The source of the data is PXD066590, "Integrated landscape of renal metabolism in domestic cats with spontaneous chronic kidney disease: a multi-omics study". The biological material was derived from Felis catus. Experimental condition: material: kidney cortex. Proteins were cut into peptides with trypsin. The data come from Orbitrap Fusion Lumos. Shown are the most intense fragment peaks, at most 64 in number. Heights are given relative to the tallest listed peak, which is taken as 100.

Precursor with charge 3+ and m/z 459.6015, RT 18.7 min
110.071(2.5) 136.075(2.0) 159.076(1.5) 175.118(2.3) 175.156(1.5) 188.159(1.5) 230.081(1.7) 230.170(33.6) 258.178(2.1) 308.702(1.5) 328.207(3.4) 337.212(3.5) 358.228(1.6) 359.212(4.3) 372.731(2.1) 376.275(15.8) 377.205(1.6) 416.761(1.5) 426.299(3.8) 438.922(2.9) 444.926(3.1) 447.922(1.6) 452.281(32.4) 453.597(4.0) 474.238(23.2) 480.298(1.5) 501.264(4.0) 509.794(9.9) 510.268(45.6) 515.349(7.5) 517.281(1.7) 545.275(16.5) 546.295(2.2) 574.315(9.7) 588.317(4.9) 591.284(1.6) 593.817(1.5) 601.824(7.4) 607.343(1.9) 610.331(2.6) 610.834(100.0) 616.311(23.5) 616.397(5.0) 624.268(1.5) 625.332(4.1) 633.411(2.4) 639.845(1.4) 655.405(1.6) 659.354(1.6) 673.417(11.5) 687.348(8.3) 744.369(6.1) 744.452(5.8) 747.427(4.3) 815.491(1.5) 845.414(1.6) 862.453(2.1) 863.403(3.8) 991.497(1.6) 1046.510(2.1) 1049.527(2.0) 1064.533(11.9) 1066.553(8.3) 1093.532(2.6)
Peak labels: 376.275 = y1 +K[TMT6plex] | 416.761 = y6^2 | 452.281 = y7^2 +A | 509.794 = y8^2 +D | 359.212 = b1 +[TMT6plex]-E | 474.238 = b2 +D | 545.275 = b3 +A | 616.311 = b4 +A | 687.348 = b5 +A | 744.369 = b6 +G | 845.414 = b7 +T | 501.264 = b8^2 +R | 515.349 = y2-17 | 258.178 = y2-17^2 | 616.397 = y3-17 | 308.702 = y3-17^2 | 673.417 = y4-17 | 337.212 = y4-17^2 | 744.452 = y5-17 | 372.731 = y5-17^2 | 815.491 = y6-17 | 517.281 = a3 | 588.317 = a4 | 659.354 = a5 | 453.597 = p-18^3 | 230.170 = tag ion
Candidate peptides:
1) [TMT6plex]-EDAAAGTRK[TMT6plex] [secure, 99%]
Calculated monoisotopic mass: 1375.7825 Da; Share of listed intensity explained: 48%; Cleavages seen: 8 of 8; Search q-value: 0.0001; Protein: Amidohydrolase-related domain-containing protein (DPYS, A0ABI7YJM2); Residues: 523-531; Precursor neutral mass: 1375.783 Da